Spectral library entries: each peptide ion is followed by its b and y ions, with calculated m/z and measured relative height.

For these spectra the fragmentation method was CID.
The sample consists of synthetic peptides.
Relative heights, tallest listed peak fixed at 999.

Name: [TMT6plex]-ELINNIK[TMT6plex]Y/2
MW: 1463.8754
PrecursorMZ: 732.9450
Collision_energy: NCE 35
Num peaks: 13
359.213 230 b1
472.297 220 b2
539.339 260 y2
585.381 310 b3
642.408 999 b7(2+)
652.423 120 y3
699.424 170 b4
766.466 110 y4
813.467 150 b5
880.509 320 y5
926.551 150 b6
993.593 220 y6
1106.677 190 y7

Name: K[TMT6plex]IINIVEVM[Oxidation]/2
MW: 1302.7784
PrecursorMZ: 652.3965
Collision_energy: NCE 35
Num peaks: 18
265.122 105 y2
349.742 11 b4(2+)
394.164 74 y3
406.284 53 b5(2+)
455.818 53 b6(2+)
471.349 42 b2
493.233 116 y4
520.339 410 b7(2+)
569.873 999 b8(2+)
584.433 63 b3
606.317 32 y5
698.476 21 b4
720.360 42 y6
811.560 137 b5
833.444 21 y7
910.629 326 b6
1039.671 294 b7
1138.740 168 b8

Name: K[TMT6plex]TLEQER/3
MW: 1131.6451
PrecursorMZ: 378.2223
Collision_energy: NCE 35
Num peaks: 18
175.119 287 y1
216.614 212 y3(2+)
230.160 212 b2(2+)
281.135 212 y4(2+)
286.702 150 b3(2+)
304.162 225 y2
337.677 937 y5(2+)
351.223 662 b4(2+)
388.201 50 y6(2+)
415.253 237 b5(2+)
432.220 924 y3
459.313 450 b2
479.774 312 b6(2+)
561.263 999 y4
572.397 225 b3
674.347 125 y5
701.440 25 b4
775.394 12 y6

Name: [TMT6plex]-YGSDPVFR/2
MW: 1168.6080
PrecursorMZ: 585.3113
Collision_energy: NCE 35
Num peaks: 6
393.234 10 b1
518.309 999 y4
652.314 949 b4
777.389 10 y7
848.435 30 b6
995.504 20 b7

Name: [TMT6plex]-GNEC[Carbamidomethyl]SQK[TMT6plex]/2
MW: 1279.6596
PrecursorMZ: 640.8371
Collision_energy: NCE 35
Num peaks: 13
287.192 200 b1
376.276 599 y1
401.235 280 b2
497.745 10 y6(2+)
504.334 240 y2
530.277 799 b3
591.366 460 y3
690.308 310 b4
751.397 999 y4
777.340 160 b5
880.440 230 y5
905.398 500 b6
994.482 220 y6

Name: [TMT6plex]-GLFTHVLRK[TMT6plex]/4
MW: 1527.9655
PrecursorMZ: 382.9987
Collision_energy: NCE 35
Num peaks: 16
266.692 10 y2(2+)
287.192 20 b1
294.534 410 y5(3+)
323.234 170 y3(2+)
328.217 190 y6(3+)
372.768 699 y4(2+)
377.240 50 y7(3+)
385.240 100 b8(3+)
393.229 90 b5(2+)
400.276 310 b2
441.298 999 y5(2+)
442.763 100 b6(2+)
491.822 440 y6(2+)
547.344 270 b3
565.356 50 y7(2+)
648.392 130 b4

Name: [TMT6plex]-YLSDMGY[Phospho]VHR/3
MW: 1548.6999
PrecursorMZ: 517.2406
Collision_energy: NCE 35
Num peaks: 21
175.119 70 y1
206.127 20 y3(2+)
312.178 130 y2
327.642 80 y4(2+)
356.152 270 y5(2+)
393.234 70 b1
411.246 230 y3
421.673 470 y6(2+)
479.186 90 y7(2+)
506.318 120 b2
593.350 90 b3
654.276 220 y4
688.301 180 b9(2+)
708.377 999 b4
711.297 779 y5
839.417 150 b5
842.338 50 y6
896.439 100 b6
957.365 10 y7
1139.468 30 b7
1238.537 10 b8